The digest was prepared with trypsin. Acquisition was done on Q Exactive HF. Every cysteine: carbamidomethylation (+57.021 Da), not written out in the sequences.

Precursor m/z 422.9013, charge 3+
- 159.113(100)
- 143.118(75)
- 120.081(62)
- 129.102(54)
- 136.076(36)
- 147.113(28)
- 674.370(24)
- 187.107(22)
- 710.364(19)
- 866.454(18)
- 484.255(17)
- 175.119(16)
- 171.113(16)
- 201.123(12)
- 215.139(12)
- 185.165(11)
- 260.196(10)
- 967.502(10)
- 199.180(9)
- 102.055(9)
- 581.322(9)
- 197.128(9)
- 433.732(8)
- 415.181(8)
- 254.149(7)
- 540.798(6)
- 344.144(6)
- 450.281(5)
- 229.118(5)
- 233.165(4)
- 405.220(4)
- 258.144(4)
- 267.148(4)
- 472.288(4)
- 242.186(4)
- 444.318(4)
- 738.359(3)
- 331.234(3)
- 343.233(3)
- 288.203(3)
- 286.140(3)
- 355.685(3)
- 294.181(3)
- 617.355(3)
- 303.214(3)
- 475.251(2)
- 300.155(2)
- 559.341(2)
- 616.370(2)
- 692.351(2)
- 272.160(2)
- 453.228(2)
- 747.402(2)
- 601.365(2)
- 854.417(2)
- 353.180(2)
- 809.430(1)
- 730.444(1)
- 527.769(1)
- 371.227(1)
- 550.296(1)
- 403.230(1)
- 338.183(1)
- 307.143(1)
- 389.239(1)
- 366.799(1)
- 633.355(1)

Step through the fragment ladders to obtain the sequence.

Taking the precursor at m/z 422.9013 with its charge of 3+, we get a neutral mass of 1265.682 Da.

The y series is read from the C-terminus and starts from water plus a proton (19.018):
y1 147.113: +128.095 = K
y2 303.214: +156.101 = R
y3 450.281: +147.067 = F
y4 581.322: +131.041 = M
y5 710.364: +129.042 = E
y6 809.430: +99.066 = V
y7 866.454: +57.024 = G
y8 967.502: +101.048 = T
From: last y ion; to: whole peptide (MH+); difference: 299.19 = residues not identified by this step

So far the sequence reads {299.19}TGVEMFRK, with masses in place of the unread parts.

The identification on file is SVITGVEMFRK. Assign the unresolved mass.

Gap 299.19 -> SVI (299.185)
Total: 1265.680 Da calculated, 1265.682 Da from the precursor.

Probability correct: 99%
Peak assignments: a2 = 159.113 | immonium F = 120.081 | y1-H2O = 129.102 | y1 = 147.113 | b2 = 187.107 | y5 = 710.364 | y7 = 866.454 | y8²⁺ = 484.255 | int(VE-CO) = 201.123 | int(IT) = 215.139 | y8 = 967.502 | immonium E = 102.055 | y4 = 581.322 | int(IT-H2O) = 197.128 | y7²⁺ = 433.732 | int(ITG-H2O) = 254.149 | y9²⁺ = 540.798 | y3 = 450.281 | int(VE) = 229.118 | y6²⁺ = 405.220 | int(TGV) = 258.144 | int(GVE) = 286.140 | y5²⁺ = 355.685 | y2 = 303.214 | y8-H2O²⁺ = 475.251 | y5-H2O = 692.351 | int(ITG) = 272.160 | y6 = 809.430 | int(VITG) = 371.227